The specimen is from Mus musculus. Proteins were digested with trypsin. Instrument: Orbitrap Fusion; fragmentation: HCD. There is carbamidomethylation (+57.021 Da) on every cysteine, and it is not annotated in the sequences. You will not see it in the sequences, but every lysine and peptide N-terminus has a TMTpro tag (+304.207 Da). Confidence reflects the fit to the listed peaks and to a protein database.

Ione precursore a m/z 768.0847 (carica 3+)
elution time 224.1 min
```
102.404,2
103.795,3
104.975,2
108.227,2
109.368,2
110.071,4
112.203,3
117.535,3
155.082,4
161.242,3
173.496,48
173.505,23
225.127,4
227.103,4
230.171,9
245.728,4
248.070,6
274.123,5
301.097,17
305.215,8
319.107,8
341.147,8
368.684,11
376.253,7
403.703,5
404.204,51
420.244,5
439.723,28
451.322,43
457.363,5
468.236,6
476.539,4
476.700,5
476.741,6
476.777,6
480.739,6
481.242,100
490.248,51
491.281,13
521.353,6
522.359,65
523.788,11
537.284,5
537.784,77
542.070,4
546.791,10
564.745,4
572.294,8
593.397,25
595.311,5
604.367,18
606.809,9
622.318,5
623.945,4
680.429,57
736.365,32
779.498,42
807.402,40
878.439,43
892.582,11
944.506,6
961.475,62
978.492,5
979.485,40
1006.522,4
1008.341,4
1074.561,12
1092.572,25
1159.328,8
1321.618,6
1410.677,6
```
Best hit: ADMGGAATICSAIVSAAK - 0.99
Modifications: only the fixed ones
Chemical formula: C85[13C]14H170N22[15N]4O31S2
Matched intensity: 49%
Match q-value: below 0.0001
Species: Mus musculus
Precursor neutral mass: 2301.232 Da
Order not shown by the fragments: C10-A12
Annotated peaks: 248.070 CS internal, 274.123 IC internal, 301.097 CSA-H2O internal, 305.215 cleaved tag, 319.107 CSA internal, 376.253 b1, 451.322 y1, 491.281 b2, 522.359 y2, 593.397 y3, 622.318 b3, 680.429 y4, 736.365 b5, 779.498 y5, 807.402 b6, 878.439 b7, 892.582 y6, 961.475 b8-H2O, 979.485 b8, 1074.561 b9-H2O, 1092.572 b9, 1321.618 b11-H2O, 1410.677 b12